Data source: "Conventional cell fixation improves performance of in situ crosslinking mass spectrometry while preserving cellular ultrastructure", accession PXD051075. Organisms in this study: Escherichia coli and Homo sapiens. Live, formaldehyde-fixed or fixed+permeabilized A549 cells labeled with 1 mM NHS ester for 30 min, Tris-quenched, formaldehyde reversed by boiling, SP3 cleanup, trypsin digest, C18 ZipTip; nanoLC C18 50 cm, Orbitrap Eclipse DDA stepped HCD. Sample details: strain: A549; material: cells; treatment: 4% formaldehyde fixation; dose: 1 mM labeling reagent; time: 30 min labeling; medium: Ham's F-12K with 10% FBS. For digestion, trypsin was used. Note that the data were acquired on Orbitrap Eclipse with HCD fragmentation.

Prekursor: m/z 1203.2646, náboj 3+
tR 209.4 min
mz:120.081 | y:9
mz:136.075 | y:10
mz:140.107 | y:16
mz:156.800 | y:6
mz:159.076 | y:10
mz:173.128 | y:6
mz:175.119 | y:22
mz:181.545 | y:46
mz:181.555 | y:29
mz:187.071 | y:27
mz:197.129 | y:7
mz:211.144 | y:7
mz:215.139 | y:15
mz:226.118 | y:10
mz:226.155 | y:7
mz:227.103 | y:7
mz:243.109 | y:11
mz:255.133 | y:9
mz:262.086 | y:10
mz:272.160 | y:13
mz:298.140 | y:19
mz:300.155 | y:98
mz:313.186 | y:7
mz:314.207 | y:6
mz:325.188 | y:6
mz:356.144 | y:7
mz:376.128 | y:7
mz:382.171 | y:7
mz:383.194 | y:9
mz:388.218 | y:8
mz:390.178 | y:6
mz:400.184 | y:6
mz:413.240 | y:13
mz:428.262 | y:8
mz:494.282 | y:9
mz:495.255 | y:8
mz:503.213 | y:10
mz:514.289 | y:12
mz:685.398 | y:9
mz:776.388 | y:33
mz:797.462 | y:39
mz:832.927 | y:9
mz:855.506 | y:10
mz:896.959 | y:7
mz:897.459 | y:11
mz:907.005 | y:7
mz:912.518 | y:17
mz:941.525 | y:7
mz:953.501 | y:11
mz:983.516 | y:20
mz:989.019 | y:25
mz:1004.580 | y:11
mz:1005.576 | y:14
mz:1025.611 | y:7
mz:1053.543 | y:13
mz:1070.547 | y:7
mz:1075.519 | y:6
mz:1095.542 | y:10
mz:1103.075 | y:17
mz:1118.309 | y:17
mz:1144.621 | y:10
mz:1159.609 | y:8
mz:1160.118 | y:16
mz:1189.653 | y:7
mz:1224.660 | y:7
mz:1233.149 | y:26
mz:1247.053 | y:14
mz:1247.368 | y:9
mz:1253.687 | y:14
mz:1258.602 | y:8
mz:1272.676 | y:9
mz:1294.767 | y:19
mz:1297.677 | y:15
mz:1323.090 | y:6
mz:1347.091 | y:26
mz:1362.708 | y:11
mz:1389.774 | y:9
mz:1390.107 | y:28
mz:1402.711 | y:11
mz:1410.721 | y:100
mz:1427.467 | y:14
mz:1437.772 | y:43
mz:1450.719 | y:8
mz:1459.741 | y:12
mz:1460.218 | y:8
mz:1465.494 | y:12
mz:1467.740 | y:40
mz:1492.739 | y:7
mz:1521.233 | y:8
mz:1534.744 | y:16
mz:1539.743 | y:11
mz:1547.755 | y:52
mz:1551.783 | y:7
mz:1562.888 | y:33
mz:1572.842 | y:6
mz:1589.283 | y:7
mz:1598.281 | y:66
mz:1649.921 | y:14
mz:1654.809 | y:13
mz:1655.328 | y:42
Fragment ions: 175.119 y1 +R, 494.282 y3 +YR, 776.388 y12 2+, 832.927 y13 2+ +L, 896.959 y14 2+ +Q, 953.501 y15 2+ +L, 989.019 y16 2+ +A, 1053.543 y17 2+ +E, 1103.075 y18 2+ +V, 1159.609 y19 2+ +I, 1233.149 y20 2+ +F, 1297.677 y21 2+ +E, 1410.721 y23 2+ +PE, 1467.740 y24 2+ +N, 1547.755 y25 2+ +C[+57.0215], 1598.281 y26 2+ +T, 1654.809 y27 2+ +I, 187.071 b2 +DA, 300.155 b3 +I, 413.240 b4 +I, 514.289 b5 +T, 1534.744 y12-NH3, 1589.283 y26-H2O 2+, 159.076 a2, 272.160 a3, 197.129 internal IT-H2O, 211.144 internal LP, 215.139 internal IT, 227.103 internal PE, 262.086 internal TC[+57.0215], 313.186 internal ALQ, 325.188 internal LPN, 356.144 internal PEE, 376.128 internal TC[+57.0215]N, 390.178 internal NFQ, 503.213 internal PEEF, 120.081 immonium F, 136.075 immonium Y, 897.459 y14 2+ iso1, 1160.118 y19 2+ iso1
Best candidate: DAIITC[+57.0215]NPEEFIVEALQLPNFQQSVQEYRR
Match confidence: 99%
Modifications: carbamidomethylation on C6
Calculated mass: 3606.7777 Da
Error: -1.6 ppm
Cleavages seen: 18 of 29
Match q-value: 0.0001
Order not shown by the fragments: D1-A2, P8-E9, P19-E27, Y28-R29